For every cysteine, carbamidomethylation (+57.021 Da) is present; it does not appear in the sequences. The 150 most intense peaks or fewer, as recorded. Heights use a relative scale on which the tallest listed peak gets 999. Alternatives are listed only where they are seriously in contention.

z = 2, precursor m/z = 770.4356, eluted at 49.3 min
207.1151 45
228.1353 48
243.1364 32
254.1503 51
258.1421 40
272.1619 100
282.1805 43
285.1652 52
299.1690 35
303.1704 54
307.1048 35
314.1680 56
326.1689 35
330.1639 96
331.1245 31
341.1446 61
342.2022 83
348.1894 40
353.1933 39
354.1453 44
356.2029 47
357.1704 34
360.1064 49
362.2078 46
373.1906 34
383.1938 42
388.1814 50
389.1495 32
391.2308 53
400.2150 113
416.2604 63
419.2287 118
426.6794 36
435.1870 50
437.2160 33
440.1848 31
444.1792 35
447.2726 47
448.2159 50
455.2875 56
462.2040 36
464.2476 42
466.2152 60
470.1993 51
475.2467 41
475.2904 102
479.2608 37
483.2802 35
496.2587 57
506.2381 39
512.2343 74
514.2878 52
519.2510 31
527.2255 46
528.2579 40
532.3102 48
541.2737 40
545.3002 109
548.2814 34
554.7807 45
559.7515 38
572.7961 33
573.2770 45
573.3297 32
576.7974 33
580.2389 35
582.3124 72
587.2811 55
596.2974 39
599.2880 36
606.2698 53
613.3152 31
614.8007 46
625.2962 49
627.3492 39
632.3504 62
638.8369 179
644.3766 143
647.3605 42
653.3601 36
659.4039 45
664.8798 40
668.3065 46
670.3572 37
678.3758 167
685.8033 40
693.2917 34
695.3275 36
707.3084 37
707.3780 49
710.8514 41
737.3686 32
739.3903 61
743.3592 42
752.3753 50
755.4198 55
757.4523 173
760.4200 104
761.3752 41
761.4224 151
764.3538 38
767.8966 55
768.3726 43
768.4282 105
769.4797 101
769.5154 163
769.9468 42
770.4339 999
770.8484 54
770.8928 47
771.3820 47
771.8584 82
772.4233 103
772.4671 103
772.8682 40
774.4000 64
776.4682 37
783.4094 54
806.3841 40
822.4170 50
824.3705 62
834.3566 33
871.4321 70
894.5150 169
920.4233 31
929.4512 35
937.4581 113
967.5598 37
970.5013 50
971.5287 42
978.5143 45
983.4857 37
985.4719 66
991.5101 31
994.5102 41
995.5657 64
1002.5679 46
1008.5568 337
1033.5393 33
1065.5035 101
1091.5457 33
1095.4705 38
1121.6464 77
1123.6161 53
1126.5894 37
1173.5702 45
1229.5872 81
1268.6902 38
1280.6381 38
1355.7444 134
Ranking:
#1 AISFLNHLVEIQR: high
Modifications: none; Formula: C70H114N20O19; Monoisotopic mass: 1538.8569 Da; Precursor error: -0.2 ppm; Bonds covered: 9 of 12
Peak assignments: 254.15 (b(3)-H2O), 272.16 (b(3)), 285.17 (y(2)-H2O), 342.20 (internal LVE), 348.19 (internal ISF), 391.23 (a(4)), 416.26 (y(3)), 419.23 (b(4)), 455.29 (internal LVEI), 479.26 (internal HLVE), 532.31 (b(5)), 545.30 (y(4)), 627.35 (y(5)-NH3), 644.38 (y(5)), 678.38 (y(11)++), 755.42 (a(7)), 757.45 (y(6)), 761.42 (precursor-H2O++), 770.43 (precursor++), 783.41 (b(7)), 894.52 (y(7)), 995.57 (b(9)), 1008.56 (y(8)), 1121.65 (y(9)), 1268.69 (y(10)), 1355.74 (y(11))

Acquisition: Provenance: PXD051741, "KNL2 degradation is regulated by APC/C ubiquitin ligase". In terms of species, the sample is from Arabidopsis thaliana. Sample conditions: extract: IgG bead affinity purification, in-gel tryptic digest. Protein digestion was performed with trypsin. The data come from maXis.